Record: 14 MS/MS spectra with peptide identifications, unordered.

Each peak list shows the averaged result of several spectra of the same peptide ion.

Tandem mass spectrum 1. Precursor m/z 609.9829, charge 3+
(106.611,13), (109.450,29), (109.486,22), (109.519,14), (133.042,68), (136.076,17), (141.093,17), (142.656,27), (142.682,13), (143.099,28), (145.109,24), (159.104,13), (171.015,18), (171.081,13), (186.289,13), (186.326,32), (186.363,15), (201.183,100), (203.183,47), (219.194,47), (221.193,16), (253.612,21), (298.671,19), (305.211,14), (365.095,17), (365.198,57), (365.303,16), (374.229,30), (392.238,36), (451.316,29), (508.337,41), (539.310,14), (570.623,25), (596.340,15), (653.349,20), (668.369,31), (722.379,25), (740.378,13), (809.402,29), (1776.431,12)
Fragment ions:
451.32 y1
508.34 y2
668.37 y3
392.24 b1
539.31 b2
596.34 b3
653.35 b4
740.38 b5
722.38 b5-H2O
133.04 immonium C(cam)
305.21 whole tag
Interpretation: [+304.2054]-SFGGSC[+57.0215]FIC[+57.0215]GK[+304.2054]
Confidence: 0.99
Not ruled out: -
Formula: C66[13C]14H126N20[15N]2O22S2
Calculated monoisotopic mass: 1826.9269 Da
Protein match: DEAD-box ATP-dependent RNA helicase 3, chloroplastic (RH3, Q8L7S8)
Location: 724-734
Organism: Arabidopsis thaliana
Residues the ladder does not order: C6-I8

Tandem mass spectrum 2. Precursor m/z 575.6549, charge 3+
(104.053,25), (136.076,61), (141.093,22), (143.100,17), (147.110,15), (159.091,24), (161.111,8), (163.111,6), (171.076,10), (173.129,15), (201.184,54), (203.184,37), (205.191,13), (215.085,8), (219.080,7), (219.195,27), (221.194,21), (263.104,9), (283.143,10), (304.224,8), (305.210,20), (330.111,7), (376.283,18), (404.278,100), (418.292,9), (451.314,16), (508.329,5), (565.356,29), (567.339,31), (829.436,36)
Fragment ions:
451.31 y1
565.36 y3
404.28 b1
567.34 b2
829.44 b4
376.28 a1
263.10 int. FD
104.05 immonium M
136.08 immonium Y
305.21 whole tag
Interpretation: [+304.2054]-VYFDMTVGGK[+304.2054]
Confidence: 0.99
Not ruled out: -
Formula: C65[13C]14H125N17[15N]2O21S
Calculated monoisotopic mass: 1723.9429 Da
Protein match: Peptidyl-prolyl cis-trans isomerase CYP19-1 (CYP19-1, Q38900)
Location: 7-16
Organism: Arabidopsis thaliana
Residues the ladder does not order: F3-D4, M5-V7

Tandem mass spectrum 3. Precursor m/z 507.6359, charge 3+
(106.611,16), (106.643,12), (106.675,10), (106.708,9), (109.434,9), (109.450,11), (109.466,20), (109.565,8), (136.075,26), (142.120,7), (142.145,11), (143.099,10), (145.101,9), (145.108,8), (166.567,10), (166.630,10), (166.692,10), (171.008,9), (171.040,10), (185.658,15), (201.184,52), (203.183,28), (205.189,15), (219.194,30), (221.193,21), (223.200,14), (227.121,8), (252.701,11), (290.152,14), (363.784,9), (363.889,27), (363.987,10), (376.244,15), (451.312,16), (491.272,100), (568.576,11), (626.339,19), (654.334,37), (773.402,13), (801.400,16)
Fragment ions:
451.31 y1
376.24 b1
491.27 b2
654.33 b3
801.40 b4
626.34 a3
773.40 a4
136.08 immonium Y
Interpretation: [+304.2054]-ADYFLVGK[+304.2054]
Confidence: 0.99
Not ruled out: -
Formula: C58[13C]14H113N15[15N]2O18
Calculated monoisotopic mass: 1519.8860 Da
Protein match: Alpha-glucan phosphorylase 1 (PHS1, Q9LIB2)
Location: 897-904
Organism: Arabidopsis thaliana
Residues the ladder does not order: L5-G7

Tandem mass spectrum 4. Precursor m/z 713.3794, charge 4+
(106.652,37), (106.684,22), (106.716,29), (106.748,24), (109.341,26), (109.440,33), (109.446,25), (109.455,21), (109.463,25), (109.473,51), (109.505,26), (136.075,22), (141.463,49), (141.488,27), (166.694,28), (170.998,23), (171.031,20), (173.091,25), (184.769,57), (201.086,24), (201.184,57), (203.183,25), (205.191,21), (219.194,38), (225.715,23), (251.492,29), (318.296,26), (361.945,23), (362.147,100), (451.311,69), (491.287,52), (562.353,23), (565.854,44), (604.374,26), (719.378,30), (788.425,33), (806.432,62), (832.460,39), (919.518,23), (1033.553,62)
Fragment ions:
451.31 y1
491.29 b1
604.37 b2
719.38 b3
806.43 b4
919.52 b5
1033.55 b6
562.35 y2-NH3
788.43 b4-H2O
Interpretation: [+304.2054]-WLDSINVIAEESQGFFMQK[+304.2054]
Confidence: 0.90
Not ruled out: -
Formula: C116[13C]14H200N30[15N]2O37S
Calculated monoisotopic mass: 2849.4883 Da
Protein match: Sulfite oxidase (SOX, Q9S850)
Location: 221-239
Organism: Arabidopsis thaliana
Residues the ladder does not order: V7-Q18

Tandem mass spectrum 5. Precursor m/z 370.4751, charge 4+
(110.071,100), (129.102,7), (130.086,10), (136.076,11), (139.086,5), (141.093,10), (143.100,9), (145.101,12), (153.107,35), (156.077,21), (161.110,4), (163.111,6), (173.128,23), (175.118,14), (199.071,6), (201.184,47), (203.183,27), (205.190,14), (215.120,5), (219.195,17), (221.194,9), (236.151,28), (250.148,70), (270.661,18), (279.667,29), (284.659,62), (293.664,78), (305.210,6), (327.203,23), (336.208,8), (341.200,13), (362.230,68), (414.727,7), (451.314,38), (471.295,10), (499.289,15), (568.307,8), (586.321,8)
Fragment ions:
451.31 y1
362.23 b1
499.29 b2
250.15 b2^2
586.32 b3
293.66 b3^2
414.73 b5^2
568.31 b3-H2O
284.66 b3-H2O^2
341.20 b4-H2O^2
471.30 a2
110.07 immonium H
305.21 whole tag
Interpretation: [+304.2054]-GHSLESIK[+304.2054]
Confidence: 0.99
Not ruled out: -
Formula: C51[13C]14H111N17[15N]2O19
Calculated monoisotopic mass: 1477.8714 Da
Protein match: Phosphoribulokinase, chloroplastic (At1g32060, P25697)
Location: 210-217
Organism: Arabidopsis thaliana
Residues the ladder does not order: L4-E5, S6-I7

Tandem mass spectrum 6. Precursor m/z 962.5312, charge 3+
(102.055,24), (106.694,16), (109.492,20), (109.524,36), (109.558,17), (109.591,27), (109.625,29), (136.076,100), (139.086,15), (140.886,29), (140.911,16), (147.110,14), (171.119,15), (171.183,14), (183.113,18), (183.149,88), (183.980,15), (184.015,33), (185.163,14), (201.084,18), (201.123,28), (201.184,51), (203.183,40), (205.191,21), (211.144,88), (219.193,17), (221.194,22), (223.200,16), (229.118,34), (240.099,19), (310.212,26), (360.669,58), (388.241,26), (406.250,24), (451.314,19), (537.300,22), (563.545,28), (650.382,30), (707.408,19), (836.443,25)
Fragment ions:
451.31 y1
406.25 b1
537.30 b2
650.38 b3
707.41 b4
836.44 b5
310.21 int. PLV
102.06 immonium E
136.08 immonium Y
Interpretation: [+304.2054]-TMLGEVLYPLVEQVEAESAAK[+304.2054]
Confidence: 0.90
Not ruled out: -
Formula: C115[13C]14H213N29[15N]2O40S
Calculated monoisotopic mass: 2884.5717 Da
Protein match: Polyadenylate-binding protein 2 (PAB2, P42731)
Location: 557-577
Organism: Arabidopsis thaliana
Residues the ladder does not order: V6-A20

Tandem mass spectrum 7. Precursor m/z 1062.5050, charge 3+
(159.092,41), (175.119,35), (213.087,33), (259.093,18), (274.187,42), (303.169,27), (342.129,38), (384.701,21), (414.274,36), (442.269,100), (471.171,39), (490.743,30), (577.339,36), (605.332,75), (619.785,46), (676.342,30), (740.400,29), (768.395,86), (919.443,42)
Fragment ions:
175.12 y1
274.19 y2
676.34 y5
919.44 y7
442.27 b1
605.33 b2
303.17 b2^2
768.40 b3
384.70 b3^2
490.74 b5^2
619.79 b7^2
414.27 a1
577.34 a2
740.40 a3
213.09 int. PD
259.09 int. EE
342.13 int. PDE
471.17 int. PDEE
159.09 immonium W
Interpretation: [+304.2054]-HYYPDEELITSDEELQGWWSEVR
Confidence: 0.90
Not ruled out: -
Formula: C137[13C]7H205N34[15N]O47
Calculated monoisotopic mass: 3184.4932 Da
Protein match: Lipoxygenase 2, chloroplastic (LOX2, P38418)
Location: 687-709
Organism: Arabidopsis thaliana
Residues the ladder does not order: P4-D5, L8-Q16, G17-W18, W19-E21

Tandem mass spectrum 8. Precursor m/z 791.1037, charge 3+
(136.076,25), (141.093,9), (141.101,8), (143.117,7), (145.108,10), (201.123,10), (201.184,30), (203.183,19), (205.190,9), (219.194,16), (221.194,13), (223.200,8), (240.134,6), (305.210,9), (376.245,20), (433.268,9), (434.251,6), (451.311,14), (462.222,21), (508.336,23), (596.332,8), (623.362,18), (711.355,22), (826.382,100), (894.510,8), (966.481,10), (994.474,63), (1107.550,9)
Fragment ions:
451.31 y1
508.34 y2
623.36 y3
894.51 y6
376.25 b1
433.27 b2
596.33 b3
711.36 b4
826.38 b5
994.47 b7
1107.55 b8
966.48 a7
201.12 int. VT
136.08 immonium Y
305.21 whole tag
Interpretation: [+304.2054]-AGYDDPAIVTGIGTIDGK[+304.2054]
Confidence: 0.99
Not ruled out: -
Formula: C91[13C]14H171N25[15N]2O34
Calculated monoisotopic mass: 2370.2892 Da
Protein match: Acetyl-coenzyme A carboxylase carboxyl transferase subunit alpha, chloroplastic (CAC3, Q9LD43)
Location: 183-200
Organism: Arabidopsis thaliana
Residues the ladder does not order: P6-A7, V9-I12, G13-I15

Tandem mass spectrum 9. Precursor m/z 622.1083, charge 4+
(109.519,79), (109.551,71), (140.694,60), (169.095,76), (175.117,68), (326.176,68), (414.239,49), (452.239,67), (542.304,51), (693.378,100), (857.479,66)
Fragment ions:
175.12 y1
414.24 y4
542.30 y5
857.48 y8
452.24 b1
693.38 b4
326.18 y3-NH3
169.10 int. PA
Interpretation: [+304.2054]-M[+15.9949]LGALQSPAINLVTTLQAPAR
Confidence: 0.90
Not ruled out: -
Formula: C102[13C]7H189N30[15N]O32S
Calculated monoisotopic mass: 2484.4041 Da
Protein match: Large ribosomal subunit protein uL10c (RPL10, Q9FY50)
Location: 181-201
Organism: Arabidopsis thaliana
Residues the ladder does not order: L2-A4, L5-V13, T14-L16, A18-A20

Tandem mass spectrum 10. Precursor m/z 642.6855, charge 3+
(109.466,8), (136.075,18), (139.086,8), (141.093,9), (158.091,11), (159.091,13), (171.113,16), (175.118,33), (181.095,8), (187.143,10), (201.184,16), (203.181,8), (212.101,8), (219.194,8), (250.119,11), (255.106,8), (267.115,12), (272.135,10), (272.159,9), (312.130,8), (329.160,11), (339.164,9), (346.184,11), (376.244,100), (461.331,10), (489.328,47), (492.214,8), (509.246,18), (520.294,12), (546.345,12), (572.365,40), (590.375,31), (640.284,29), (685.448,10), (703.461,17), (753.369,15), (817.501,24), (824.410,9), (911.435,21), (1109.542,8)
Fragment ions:
175.12 y1
346.18 y3
509.25 y4
640.28 y5
753.37 y6
824.41 y7
911.44 y8
1109.54 y10
376.24 b1
489.33 b2
590.38 b3
703.46 b4
817.50 b5
158.09 y1-NH3
272.14 y2-NH3
329.16 y3-NH3
492.21 y4-NH3
312.13 y5-NH3^2
572.37 b3-H2O
685.45 b4-H2O
461.33 a2
212.10 int. NP
272.16 int. SAI
136.08 immonium Y
Interpretation: [+304.2054]-AITLNPTSAIMYGNR
Confidence: 0.99
Not ruled out: -
Formula: C77[13C]7H140N23[15N]O25S
Calculated monoisotopic mass: 1925.0347 Da
Protein match: FAM10 family protein At4g22670 (At4g22670, Q93YR3)
Location: 149-163
Organism: Arabidopsis thaliana
Residues the ladder does not order: P6-T7, G13-N14

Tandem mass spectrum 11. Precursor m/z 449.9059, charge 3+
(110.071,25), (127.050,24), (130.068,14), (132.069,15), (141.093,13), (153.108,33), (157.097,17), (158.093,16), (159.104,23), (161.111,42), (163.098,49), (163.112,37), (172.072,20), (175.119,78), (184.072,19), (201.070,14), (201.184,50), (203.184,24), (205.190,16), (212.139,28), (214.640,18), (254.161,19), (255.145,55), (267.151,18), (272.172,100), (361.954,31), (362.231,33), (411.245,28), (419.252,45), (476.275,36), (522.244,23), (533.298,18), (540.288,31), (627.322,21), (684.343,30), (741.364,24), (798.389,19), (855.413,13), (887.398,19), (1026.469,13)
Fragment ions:
175.12 y1
272.17 y2
214.64 y3^2
362.23 b1
419.25 b2
476.28 b3
533.30 b4
158.09 y1-NH3
254.16 y2-H2O
255.15 y2-NH3
411.25 y3-NH3
540.29 y4-NH3
627.32 y5-NH3
684.34 y6-NH3
741.36 y7-NH3
798.39 y8-NH3
855.41 y9-NH3
172.07 int. GGG
Interpretation: [+304.2054]-GGGGGGGSERPR
Confidence: 0.99
Not ruled out: -
Formula: C46[13C]7H90N21[15N]O19
Calculated monoisotopic mass: 1346.6958 Da
Protein match: ATP-dependent Clp protease proteolytic subunit-related protein 1, chloroplastic (CLPR1, Q9XJ35)
Location: 155-166
Organism: Arabidopsis thaliana
Residues the ladder does not order: G5-E9

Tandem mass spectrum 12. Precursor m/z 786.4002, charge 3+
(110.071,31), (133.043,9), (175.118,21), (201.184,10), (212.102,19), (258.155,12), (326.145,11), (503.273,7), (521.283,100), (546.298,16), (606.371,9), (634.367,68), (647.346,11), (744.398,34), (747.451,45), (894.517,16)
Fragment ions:
175.12 y1
546.30 y6
647.35 y7
744.40 y8
521.28 b2
634.37 b3
747.45 b4
894.52 b5
258.16 y2-H2O
503.27 b2-H2O
606.37 a3
212.10 int. PN
326.15 int. PNN
133.04 immonium C(cam)
Interpretation: [+304.2054]-TDIIFFC[+57.0215]SPNNPTGAAATR
Confidence: 0.90
Not ruled out: -
Formula: C96[13C]7H161N28[15N]O32S
Calculated monoisotopic mass: 2356.1788 Da
Protein match: LL-diaminopimelate aminotransferase, chloroplastic (DAP, Q93ZN9)
Location: 234-252
Organism: Arabidopsis thaliana
Residues the ladder does not order: T1-D2, F6-N11, G14-T18

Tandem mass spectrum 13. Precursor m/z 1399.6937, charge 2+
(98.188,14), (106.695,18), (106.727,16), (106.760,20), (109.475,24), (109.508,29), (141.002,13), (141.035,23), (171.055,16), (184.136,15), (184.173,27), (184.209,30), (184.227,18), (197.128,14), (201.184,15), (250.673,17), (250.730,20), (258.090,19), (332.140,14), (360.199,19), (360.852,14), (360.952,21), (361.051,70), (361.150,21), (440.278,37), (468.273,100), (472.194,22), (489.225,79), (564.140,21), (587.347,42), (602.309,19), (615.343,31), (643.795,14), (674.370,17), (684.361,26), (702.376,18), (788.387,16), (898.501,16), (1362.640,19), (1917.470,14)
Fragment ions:
489.23 y4
602.31 y5
788.39 y6
1362.64 y12
468.27 b1
615.34 b2
702.38 b3
898.50 b5
472.19 y4-NH3
684.36 b3-H2O
440.28 a1
587.35 a2
674.37 a3
197.13 int. PV
258.09 int. PC[+57.0215]
Interpretation: [+304.2054]-YFSPVYLFDEGSTISWIPC[+57.0215]GR
Confidence: 0.90
Not ruled out: -
Formula: C124[13C]7H188N29[15N]O36S
Calculated monoisotopic mass: 2797.3728 Da
Protein match: Phosphoribulokinase, chloroplastic (At1g32060, P25697)
Location: 271-291
Organism: Arabidopsis thaliana
Residues the ladder does not order: P4-V5, Y6-D9, E10-S15, P18-R21

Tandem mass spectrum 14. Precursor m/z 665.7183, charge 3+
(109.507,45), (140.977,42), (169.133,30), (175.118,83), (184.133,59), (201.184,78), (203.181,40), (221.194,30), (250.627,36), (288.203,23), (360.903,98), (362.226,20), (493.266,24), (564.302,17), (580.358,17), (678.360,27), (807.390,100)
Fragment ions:
580.36 y2
362.23 b1
493.27 b2
564.30 b3
678.36 b5
807.39 b6
Interpretation: [+304.2054]-GMAGGEIVVTPVEK[+304.2054]
Confidence: 0.90
Not ruled out: -
Formula: C74[13C]14H151N21[15N]2O26S
Calculated monoisotopic mass: 1994.1332 Da
Protein match: Ferredoxin-dependent glutamate synthase 1, chloroplastic/mitochondrial (GLU1, Q9ZNZ7)
Location: 1436-1449
Organism: Arabidopsis thaliana
Residues the ladder does not order: I7-V12, E13-K14

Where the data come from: Sample source (organism): Arabidopsis thaliana. Fragmentation mode: HCD.